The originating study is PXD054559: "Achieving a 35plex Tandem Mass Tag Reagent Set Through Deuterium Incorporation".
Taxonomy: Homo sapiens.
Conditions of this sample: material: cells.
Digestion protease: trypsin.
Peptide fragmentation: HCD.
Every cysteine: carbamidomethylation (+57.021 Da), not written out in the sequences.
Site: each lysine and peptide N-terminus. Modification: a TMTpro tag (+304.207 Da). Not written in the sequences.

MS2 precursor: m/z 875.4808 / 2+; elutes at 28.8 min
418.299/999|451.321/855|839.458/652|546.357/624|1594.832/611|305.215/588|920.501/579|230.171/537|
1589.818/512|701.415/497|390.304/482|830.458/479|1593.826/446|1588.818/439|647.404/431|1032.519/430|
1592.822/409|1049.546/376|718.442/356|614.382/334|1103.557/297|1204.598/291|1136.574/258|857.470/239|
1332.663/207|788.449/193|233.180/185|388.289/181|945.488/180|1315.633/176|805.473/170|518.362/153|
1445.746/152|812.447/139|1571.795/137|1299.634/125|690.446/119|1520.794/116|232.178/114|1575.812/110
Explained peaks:
whole tag	305.215
a1+	390.304
b1+	418.299
y1+	451.321
a2+	518.362
b2+	546.357
y2+	614.382
b3+	647.404
a4+	690.446
y3+	701.415
b4+	718.442
b5-NH3+	788.449
b5+	805.473
y4-H2O+	812.447
y4+	830.458
b6+	920.501
y5+	945.488
y6+	1032.519
b7+	1049.546
y7+	1103.557
b8+	1136.574
y8+	1204.598
b9+	1299.634
y9-NH3+	1315.633
y9+	1332.663
Hits: {"LQTASDESYK": "firm"}
Modified residues: only the fixed ones
Formula: C64[13C]14H126N14[15N]4O26
Mass error: +1.6 ppm
Share of listed intensity explained: 66%
Backbone bonds with an ion: 9 of 9
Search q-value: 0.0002
Species: Homo sapiens
Precursor neutral mass: 1748.947 Da